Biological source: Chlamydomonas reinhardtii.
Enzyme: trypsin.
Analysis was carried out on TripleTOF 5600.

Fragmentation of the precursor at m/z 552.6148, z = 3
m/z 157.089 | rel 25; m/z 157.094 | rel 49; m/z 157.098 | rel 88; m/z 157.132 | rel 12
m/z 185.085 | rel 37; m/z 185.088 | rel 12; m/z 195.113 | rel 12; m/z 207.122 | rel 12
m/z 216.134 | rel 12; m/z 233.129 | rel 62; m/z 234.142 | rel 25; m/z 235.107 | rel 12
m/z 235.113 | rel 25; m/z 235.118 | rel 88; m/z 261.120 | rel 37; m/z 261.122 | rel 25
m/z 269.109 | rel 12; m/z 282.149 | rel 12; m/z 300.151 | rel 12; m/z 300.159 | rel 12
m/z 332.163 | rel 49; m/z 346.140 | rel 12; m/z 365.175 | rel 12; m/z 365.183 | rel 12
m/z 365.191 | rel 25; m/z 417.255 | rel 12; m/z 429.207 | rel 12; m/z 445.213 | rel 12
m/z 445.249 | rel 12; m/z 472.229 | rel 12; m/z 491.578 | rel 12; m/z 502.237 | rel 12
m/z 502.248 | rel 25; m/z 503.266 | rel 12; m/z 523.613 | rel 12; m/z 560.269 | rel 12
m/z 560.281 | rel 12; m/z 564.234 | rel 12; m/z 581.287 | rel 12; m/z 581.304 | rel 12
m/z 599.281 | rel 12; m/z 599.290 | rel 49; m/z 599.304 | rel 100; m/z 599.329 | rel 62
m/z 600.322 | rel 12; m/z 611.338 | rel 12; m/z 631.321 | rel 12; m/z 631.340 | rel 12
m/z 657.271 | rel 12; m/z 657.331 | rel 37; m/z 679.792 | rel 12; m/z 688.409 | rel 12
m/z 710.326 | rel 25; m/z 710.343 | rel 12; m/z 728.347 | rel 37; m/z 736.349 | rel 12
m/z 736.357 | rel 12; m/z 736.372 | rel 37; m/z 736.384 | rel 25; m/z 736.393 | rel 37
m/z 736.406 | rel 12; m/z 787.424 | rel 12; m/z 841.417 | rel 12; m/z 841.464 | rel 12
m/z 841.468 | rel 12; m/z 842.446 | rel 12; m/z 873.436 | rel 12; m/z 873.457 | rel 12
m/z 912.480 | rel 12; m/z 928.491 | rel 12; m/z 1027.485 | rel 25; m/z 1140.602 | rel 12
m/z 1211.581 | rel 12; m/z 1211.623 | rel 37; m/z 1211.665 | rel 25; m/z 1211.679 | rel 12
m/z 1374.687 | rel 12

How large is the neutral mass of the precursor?
1654.823 Da, from (m/z − 1.00728) × 3.

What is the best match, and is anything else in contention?
SPPYALDALEPHMSK (near certain, 99%)

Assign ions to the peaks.
157.098 is a2 | 185.088 is b2 | 216.134 is y2-H2O | 234.142 is y2 | 282.149 is b3 | 300.151 is y5(2+) | 300.159 is ALD internal | 332.163 is PYA internal | 365.183 is y3 | 445.213 is b4 | 445.249 is PYAL internal | 502.248 is y4 | 581.287 is y5-H2O | 599.290 is y5 | 657.331 is PPYALD internal | 710.326 is y6-H2O | 728.347 is y6 | 736.372 is y13(2+) | 841.417 is y7 | 912.480 is y8 | 928.491 is b9 | 1027.485 is y9 | 1140.602 is y10 | 1211.623 is y11 | 1374.687 is y12

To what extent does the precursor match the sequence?
Theory gives m/z 552.6081; the error is then +12.1 ppm.

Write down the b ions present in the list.
b2, b3, b4 and b9.